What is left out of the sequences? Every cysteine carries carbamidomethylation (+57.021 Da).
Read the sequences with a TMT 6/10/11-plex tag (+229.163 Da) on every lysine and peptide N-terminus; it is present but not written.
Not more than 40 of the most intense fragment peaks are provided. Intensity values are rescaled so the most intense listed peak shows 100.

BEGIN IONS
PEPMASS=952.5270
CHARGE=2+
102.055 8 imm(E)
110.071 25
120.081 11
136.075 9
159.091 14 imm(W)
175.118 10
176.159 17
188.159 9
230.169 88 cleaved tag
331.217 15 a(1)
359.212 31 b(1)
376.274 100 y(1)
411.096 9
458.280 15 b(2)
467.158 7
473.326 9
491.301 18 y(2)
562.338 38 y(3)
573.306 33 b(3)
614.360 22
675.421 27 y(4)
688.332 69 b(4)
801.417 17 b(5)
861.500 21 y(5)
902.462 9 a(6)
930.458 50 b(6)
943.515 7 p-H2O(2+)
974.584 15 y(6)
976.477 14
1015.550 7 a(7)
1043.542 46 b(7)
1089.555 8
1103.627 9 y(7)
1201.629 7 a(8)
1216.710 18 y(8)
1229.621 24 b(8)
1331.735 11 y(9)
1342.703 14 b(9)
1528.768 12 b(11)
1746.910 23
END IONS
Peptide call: EVDDLELWIADK (prob. 0.99)
Molecular formula: C81[13C]8H140N16[15N]2O27
Monoisotopic mass: 1903.0344 Da
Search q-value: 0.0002
Organism: Nematostella vectensis

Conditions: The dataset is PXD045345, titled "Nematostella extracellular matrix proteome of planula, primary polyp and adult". The sample was obtained from Nematostella vectensis. Recorded for this sample: material: decellularized mesoglea (extracellular matrix). The enzyme used for digestion was trypsin. Run on Q Exactive.